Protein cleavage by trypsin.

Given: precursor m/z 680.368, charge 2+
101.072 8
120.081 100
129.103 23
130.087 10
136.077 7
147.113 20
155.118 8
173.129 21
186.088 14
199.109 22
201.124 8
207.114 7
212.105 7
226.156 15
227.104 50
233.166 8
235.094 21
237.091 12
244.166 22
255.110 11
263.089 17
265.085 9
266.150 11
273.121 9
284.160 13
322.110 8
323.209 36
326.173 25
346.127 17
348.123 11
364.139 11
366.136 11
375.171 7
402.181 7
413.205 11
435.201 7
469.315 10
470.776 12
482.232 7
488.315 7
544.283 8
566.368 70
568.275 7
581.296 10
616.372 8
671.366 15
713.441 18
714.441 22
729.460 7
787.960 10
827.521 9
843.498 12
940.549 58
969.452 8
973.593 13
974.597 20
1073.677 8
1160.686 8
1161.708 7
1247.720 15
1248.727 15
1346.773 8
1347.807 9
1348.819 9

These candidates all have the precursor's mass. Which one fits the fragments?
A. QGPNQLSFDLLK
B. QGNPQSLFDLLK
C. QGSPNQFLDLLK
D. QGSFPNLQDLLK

Candidate D. Matched b and y ions: 3 for A, 3 for B, 4 for C and 9 for D.

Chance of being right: 0.99
Ion assignments: 101.07 a(1), 120.08 F immonium, 129.10 y(1)-H2O, 130.09 y(1)-NH3, 147.11 y(1), 186.09 b(2), 255.11 b(3)-H2O, 273.12 b(3), 402.18 b(4)-H2O, 470.78 y(8) 2+, 488.32 y(4), 568.28 int PNLQD, 616.37 y(5), 671.37 p-H2O 2+, 729.46 y(6), 843.50 y(7), 940.55 y(8), 969.45 b(9)-H2O